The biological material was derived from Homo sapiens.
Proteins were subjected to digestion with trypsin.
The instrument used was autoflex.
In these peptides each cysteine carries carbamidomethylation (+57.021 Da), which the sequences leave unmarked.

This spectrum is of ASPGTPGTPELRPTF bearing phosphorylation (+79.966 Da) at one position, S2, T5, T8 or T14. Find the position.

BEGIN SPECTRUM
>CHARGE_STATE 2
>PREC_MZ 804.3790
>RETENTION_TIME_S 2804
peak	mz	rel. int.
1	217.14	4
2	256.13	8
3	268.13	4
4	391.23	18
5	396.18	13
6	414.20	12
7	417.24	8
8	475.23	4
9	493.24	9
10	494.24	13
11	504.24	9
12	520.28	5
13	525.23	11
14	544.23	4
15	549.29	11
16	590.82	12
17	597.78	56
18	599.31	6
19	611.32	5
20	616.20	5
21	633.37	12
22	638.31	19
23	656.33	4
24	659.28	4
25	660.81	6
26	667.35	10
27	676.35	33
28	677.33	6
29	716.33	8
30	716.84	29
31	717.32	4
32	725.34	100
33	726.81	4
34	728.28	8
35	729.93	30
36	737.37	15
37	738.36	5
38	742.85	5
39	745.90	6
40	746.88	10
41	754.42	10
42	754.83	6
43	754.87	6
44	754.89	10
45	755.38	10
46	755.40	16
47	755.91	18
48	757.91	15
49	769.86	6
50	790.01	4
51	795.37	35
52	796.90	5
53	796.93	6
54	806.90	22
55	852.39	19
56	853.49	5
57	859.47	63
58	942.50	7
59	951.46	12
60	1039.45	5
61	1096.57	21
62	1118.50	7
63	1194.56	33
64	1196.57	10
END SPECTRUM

The observation of b5 at 414.20, y10^2 at 597.78 and y10 at 1194.56 is consistent with T8 and inconsistent with T5. Ion(s) y10^2 at 597.78, y13^2 at 725.34 and y10 at 1194.56: match for T8, no match for S2. What is seen for y4 at 520.28, y5 at 633.37 and y7 at 859.47 fits T8 and does not fit T14. It is on T8, making the peptide ASPGTPGT(+79.97)PELRPTF.

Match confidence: 0.99
Peak annotations: 520.28 y4; 633.37 y5; 859.47 y7; 1194.56 y10; 597.78 y10^2; 725.34 y13^2; 256.13 b3; 414.20 b5; 942.50 y8-H3PO4; 1096.57 y10-H3PO4; 599.31 y11-H3PO4^2; 676.35 y13-H3PO4^2; 716.33 y13-H2O^2; 716.84 y13-NH3^2; 396.18 b5-H2O; 493.24 b6-H2O; 755.38 parent-H3PO4^2; 795.37 parent-H2O^2